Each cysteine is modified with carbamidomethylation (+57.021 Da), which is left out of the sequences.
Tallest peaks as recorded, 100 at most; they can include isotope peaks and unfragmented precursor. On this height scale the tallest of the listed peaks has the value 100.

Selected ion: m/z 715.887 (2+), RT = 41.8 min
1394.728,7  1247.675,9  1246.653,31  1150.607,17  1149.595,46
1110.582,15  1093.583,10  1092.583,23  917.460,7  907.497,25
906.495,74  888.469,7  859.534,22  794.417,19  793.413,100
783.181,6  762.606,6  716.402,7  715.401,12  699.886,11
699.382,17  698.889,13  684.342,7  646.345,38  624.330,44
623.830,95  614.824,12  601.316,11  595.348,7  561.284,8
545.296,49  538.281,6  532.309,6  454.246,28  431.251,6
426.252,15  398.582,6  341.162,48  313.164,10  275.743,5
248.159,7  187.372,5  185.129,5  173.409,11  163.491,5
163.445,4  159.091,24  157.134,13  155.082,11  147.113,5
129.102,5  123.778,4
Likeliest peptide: ALPGWLFTPEATK
Reliability: 0.99
Modifications: none
Formula: C69H103N15O18
Calculated mass: 1429.7606 Da
Share of listed intensity explained: 76%
Bonds covered: 9 of 12
Observed mass: 1429.759 Da
Explained peaks:
793.413  y7
623.830  y11^2
906.495  y8
545.296  y5
341.162  internal PGW
1149.595  y10
624.330  y11^2 M+1
646.345  y6
1246.653  y11
454.246  internal LPGW
907.497  y8 M+1
159.091  W immonium
1092.583  y9
794.417  y7 M+1
1150.607  y10 M+1
157.134  a2
614.824  y11-H2O^2
601.316  internal PGWLF
155.082  internal PG
1093.583  y9 M+1
248.159  y2
538.281  y9-NH3^2
147.113  y1
129.102  y1-H2O
185.129  b2

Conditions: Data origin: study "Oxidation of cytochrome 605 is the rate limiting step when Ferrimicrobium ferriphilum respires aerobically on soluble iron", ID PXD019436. In terms of species, the sample is from Ferrimicrobium acidiphilum DSM 19497. Conditions of this sample: strain: DSM 19497; material: cells. Digestion enzyme: trypsin. Acquisition details: instrument Orbitrap Fusion, fragmentation HCD.